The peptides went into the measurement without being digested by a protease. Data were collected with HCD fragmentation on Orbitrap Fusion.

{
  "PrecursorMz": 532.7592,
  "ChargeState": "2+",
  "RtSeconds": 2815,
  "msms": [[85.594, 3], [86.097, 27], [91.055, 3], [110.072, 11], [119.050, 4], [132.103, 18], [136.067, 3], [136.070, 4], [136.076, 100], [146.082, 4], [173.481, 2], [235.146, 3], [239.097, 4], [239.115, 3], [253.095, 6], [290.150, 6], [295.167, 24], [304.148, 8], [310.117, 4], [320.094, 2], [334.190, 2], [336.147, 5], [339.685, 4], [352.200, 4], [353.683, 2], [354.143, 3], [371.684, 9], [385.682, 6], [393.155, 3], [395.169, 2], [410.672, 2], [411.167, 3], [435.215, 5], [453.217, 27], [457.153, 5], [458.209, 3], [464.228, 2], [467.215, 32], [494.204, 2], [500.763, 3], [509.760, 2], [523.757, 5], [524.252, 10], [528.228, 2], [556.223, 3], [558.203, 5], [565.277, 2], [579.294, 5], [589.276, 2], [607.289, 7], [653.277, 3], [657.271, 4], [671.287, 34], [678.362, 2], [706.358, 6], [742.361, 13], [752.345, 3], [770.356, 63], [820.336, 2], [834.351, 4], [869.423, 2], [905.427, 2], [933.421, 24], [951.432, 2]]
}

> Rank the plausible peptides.
1) ITHDGM[+15.9949]VYL (prob. 0.99)

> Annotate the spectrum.
86.097 immonium L/I
110.072 immonium H
132.103 y1
136.076 immonium Y
239.115 int TH
253.095 int HD
295.167 y2
310.117 int HDG
320.094 int DGM[+15.9949]
334.190 b3-H2O
336.147 b6++
352.200 b3
354.143 int THD
385.682 b7++
411.167 int THDG
457.153 int HDGM[+15.9949]
458.209 b8-H2O++
467.215 b8++
500.763 prec-CH4SO++
523.757 prec-H2O++
524.252 b5
607.289 b6-CH4SO
653.277 b6-H2O
671.287 b6
706.358 b7-CH4SO
742.361 a7
752.345 b7-H2O
770.356 b7
869.423 b8-CH4SO
905.427 a8
933.421 b8
951.432 y8

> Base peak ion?
Assignment for m/z 136.076: immonium Y, i.e. the immonium ion of tyrosine.